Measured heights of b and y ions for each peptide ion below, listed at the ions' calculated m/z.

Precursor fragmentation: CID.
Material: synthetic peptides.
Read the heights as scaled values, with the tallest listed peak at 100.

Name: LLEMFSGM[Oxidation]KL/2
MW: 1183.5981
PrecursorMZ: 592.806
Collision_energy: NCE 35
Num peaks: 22
227.175 35 b2
260.197 11 y2
276.147 1 y5++
349.681 2 y6++
356.218 23 b3
407.232 3 y3
415.201 1 y7++
464.254 23 y4
479.722 18 y8++
487.258 20 b4
527.259 30 b9++
536.264 13 y9++
551.286 47 y5
634.327 28 b5
698.354 50 y6
721.359 13 b6
778.380 2 b7
829.395 46 y7
925.416 21 b8
958.437 100 y8
1053.511 14 b9
1071.521 5 y9

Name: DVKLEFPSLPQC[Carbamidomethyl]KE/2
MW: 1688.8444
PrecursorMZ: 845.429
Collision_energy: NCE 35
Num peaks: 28
276.155 2 y2
343.198 2 b3
431.210 1 y7++
436.186 7 y3
456.282 11 b4
515.284 2 b9++
553.271 2 y9++
564.245 1 y4
585.324 18 b5
661.297 88 y5
707.855 5 b12++
732.393 40 b6
738.382 40 y12++
771.903 11 b13++
774.381 9 y6
787.916 83 y13++
829.445 3 b7
861.413 5 y7
916.477 4 b8
958.466 100 y8
1029.562 46 b9
1105.535 52 y9
1126.614 1 b10
1234.577 32 y10
1254.673 6 b11
1347.661 27 y11
1414.703 8 b12
1475.756 1 y12

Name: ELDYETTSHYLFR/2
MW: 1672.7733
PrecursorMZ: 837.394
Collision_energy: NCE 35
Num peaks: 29
243.134 1 b2
322.187 18 y2
358.161 6 b3
411.716 2 y6++
435.271 24 y3
462.240 1 y7++
512.764 6 y8++
521.224 11 b4
577.285 9 y9++
598.335 47 y4
620.262 1 b10++
650.267 18 b5
658.817 51 y10++
716.331 62 y11++
735.394 47 y5
750.338 6 b12++
751.314 6 b6
822.426 74 y6
852.362 1 b7
923.473 62 y7
939.394 2 b8
1024.521 100 y8
1076.453 11 b9
1153.564 57 y9
1239.516 11 b10
1316.627 14 y10
1352.600 16 b11
1431.654 12 y11
1499.669 16 b12

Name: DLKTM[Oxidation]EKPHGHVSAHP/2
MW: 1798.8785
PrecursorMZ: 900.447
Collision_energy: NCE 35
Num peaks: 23
253.130 1 y2
411.199 1 y4
605.296 1 b5
647.326 1 y6
671.820 1 y12++
704.347 2 y7
722.344 3 y13++
734.339 5 b6
774.385 1 b14++
786.391 2 y14++
841.406 8 y8
842.915 100 b15++
842.933 100 y15++
862.434 10 b7
938.459 17 y9
959.487 1 b8
1066.554 6 y10
1096.546 2 b9
1153.567 2 b10
1195.597 1 y11
1342.632 1 y12
1389.694 2 b12
1547.763 2 b14

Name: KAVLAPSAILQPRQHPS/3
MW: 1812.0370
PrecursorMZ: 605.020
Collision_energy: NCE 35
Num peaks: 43
200.139 1 b2
203.103 12 y2
242.168 1 b5++
299.208 3 b3
334.211 1 b7++
340.162 1 y3
361.191 2 y6++
412.292 7 b4
425.220 1 y7++
426.271 1 b9++
468.220 1 y4
481.762 4 y8++
482.813 1 b10++
483.329 15 b5
573.823 2 y10++
580.382 1 b6
595.369 2 b12++
617.339 1 y11++
624.321 1 y5
665.865 40 y12++
673.419 1 b13++
701.383 36 y13++
721.374 21 y6
737.449 5 b14++
738.451 5 b8
757.926 18 y14++
805.978 100 b15++
807.460 39 y15++
842.978 64 y16++
849.433 7 y7
851.535 7 b9
854.504 1 b16++
962.517 5 y8
964.619 3 b10
1075.601 1 y9
1092.678 1 b11
1146.638 1 y10
1189.730 1 b12
1233.670 1 y11
1330.723 2 y12
1345.831 1 b13
1401.760 1 y13
1473.890 1 b14

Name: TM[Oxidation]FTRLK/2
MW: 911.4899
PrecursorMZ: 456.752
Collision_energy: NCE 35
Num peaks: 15
147.113 3 y1
249.090 19 b2
260.197 3 y2
327.157 3 b5++
332.711 10 y5++
383.699 2 b6++
396.159 4 b3
406.228 19 y6++
416.298 16 y3
497.206 1 b4
517.346 22 y4
653.308 6 b5
664.414 100 y5
766.392 12 b6
811.449 2 y6